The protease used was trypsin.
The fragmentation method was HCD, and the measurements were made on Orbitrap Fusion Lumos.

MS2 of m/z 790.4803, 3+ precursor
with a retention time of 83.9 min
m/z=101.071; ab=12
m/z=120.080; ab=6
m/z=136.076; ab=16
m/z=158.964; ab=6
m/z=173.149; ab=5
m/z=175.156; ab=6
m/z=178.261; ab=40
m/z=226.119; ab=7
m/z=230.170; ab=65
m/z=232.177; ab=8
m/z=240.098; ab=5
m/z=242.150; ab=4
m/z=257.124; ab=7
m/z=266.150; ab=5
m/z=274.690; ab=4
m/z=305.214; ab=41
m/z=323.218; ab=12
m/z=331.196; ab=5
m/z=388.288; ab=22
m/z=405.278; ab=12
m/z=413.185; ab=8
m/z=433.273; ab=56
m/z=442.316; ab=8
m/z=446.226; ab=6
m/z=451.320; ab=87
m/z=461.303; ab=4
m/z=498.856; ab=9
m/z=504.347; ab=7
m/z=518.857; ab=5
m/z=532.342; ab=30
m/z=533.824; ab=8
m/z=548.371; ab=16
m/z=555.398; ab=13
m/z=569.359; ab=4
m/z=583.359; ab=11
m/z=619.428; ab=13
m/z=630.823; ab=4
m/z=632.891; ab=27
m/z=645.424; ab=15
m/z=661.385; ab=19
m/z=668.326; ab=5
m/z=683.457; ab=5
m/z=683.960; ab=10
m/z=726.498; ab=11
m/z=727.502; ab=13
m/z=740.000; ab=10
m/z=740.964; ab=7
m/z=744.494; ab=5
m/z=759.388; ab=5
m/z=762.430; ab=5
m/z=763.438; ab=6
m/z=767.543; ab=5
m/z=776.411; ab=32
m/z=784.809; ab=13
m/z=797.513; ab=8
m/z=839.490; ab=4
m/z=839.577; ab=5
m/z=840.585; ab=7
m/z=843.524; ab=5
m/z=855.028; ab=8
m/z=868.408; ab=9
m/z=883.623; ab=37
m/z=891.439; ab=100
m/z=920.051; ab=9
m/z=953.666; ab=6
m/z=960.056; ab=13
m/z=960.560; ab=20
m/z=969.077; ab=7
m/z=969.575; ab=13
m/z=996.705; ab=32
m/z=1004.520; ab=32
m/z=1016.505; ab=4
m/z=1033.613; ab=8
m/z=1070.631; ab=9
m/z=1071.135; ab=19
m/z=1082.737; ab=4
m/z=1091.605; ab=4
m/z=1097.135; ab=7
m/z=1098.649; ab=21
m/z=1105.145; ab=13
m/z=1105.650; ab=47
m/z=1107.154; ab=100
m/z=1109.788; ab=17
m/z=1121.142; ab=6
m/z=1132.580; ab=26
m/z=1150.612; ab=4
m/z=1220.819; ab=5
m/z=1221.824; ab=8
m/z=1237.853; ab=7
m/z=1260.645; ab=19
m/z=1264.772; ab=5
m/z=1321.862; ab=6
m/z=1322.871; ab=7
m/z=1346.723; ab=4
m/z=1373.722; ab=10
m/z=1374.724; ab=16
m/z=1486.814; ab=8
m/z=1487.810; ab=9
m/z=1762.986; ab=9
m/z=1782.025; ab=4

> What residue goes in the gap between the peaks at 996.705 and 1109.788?
Between the peaks lies a gap of 113.083, matching leucine or isoleucine (L/I), for which the residue mass is 113.084.

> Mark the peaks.
101.071 immonium Q; 242.150 int(IQ); 257.124 int(QQ); 305.214 whole tag; 405.278 a1; 433.273 b1; 442.316 y2++; 451.320 y1; 498.856 y3++; 504.347 a2; 532.342 b2; 555.398 y4++; 619.428 y5++; 661.385 b3; 683.457 y6++; 740.000 y7++; 759.388 b4-NH3; 776.411 b4; 784.809 precursor-NH3+++; 797.513 y8++; 855.028 y9++; 883.623 y2; 891.439 b5; 960.056 b11++; 960.560 y11-NH3++; 969.077 y11++; 969.575 y11++ isotope; 996.705 y3; 1004.520 b6; 1109.788 y4; 1132.580 b7; 1220.819 y5-NH3; 1237.853 y5; 1260.645 b8; 1373.722 b9; 1374.724 b9 isotope; 1486.814 b10; 1487.810 b10 isotope

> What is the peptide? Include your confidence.
(+304.21)-QVEDDIQQLLK(+304.21)K(+304.21)
ID confidence: almost certain

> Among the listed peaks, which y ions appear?
y1, y2, y3, y4, y5, y6, y7, y8, y9 and y11.

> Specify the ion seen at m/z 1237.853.
m/z 1237.853 is assigned as y5, that is, the last 5 residues (QLLKK), charge 1+.

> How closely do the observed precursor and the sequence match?
The m/z calculates to 790.4789, so the error is +1.8 ppm.

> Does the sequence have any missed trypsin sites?
Total missed: 1 (after K11).